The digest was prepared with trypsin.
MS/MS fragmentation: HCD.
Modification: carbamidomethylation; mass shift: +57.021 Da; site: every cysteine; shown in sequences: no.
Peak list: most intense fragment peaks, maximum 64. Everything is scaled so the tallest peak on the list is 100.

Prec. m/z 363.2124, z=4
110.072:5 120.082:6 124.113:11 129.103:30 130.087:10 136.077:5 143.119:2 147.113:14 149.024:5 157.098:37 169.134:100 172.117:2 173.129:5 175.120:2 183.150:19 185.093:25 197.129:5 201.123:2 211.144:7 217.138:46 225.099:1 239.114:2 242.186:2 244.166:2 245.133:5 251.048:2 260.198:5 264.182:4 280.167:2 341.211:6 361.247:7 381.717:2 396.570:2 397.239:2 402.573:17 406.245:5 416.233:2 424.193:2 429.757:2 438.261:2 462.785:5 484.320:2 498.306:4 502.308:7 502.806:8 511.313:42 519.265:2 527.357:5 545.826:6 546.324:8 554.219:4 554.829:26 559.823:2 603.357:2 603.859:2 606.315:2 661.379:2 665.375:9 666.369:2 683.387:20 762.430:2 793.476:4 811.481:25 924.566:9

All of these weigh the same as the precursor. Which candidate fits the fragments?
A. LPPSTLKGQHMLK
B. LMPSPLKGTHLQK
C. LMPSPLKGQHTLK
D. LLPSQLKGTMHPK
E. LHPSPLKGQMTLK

Candidate C.

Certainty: 99%
Fragment assignments: imm(H) at 110.07; y1-18 at 129.10; y1-17 at 130.09; y1 at 147.11; int(PS-28) at 157.10; int(PL-28) at 183.15; int(PS) at 185.09; int(PL) at 211.14; a2 at 217.14; int(HT) at 239.11; y2-18 at 242.19; b2 at 245.13; y2 at 260.20; y9^3 at 341.21; y3 at 361.25; y7-18^2 at 397.24; y11^3 at 402.57; y7^2 at 406.25; int(GQHT) at 424.19; y8^2 at 462.79; y4 at 498.31; y9-18^2 at 502.31; y9-18^2 iso1 at 502.81; y9^2 at 511.31; y10-18^2 at 545.83; y10-18^2 iso1 at 546.32; y10^2 at 554.83; y11^2 at 603.36; y11^2 iso1 at 603.86; int(PLKGQH) at 661.38; y6-18 at 665.38; y6 at 683.39; y7-18 at 793.48; y7 at 811.48; y8 at 924.57